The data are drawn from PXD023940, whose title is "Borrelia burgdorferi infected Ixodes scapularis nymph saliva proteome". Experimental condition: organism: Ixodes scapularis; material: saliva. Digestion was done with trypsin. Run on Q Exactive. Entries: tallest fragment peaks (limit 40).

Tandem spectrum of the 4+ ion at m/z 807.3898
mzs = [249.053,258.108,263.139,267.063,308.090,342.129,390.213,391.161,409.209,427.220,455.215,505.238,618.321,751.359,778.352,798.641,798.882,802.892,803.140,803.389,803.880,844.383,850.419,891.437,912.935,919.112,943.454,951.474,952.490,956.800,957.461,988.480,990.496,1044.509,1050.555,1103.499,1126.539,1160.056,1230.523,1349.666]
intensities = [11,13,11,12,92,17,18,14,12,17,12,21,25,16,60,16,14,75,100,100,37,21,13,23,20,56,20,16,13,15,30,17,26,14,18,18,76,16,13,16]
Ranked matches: {"QETIFENLPSKDERDQYELLC(+57.02)LDNTR": "90%"}
Modifications: carbamidomethylation on C21
Molecular formula: C137H216N38O50S
Calculated monoisotopic mass: 3225.5248 Da
Explained intensity: 68%
Cleavages seen: 10 of 25
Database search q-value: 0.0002
Peak assignments:
390.213  y3
505.238  y4
618.321  y5
778.352  y6
891.437  y7
912.935  y14^2
1126.539  y18^2
751.359  y18^3
919.112  y22^3
956.800  y23^3
990.496  y24^3
258.108  b2
342.129  b3-NH3
455.215  b4-NH3
844.383  b7-H2O
957.461  b8-H2O
1103.499  b18-NH3^2
1160.056  b19-NH3^2
802.892  parent-H2O^4
803.140  parent-NH3^4
391.161  int(FEN)
803.389  parent-NH3^4+i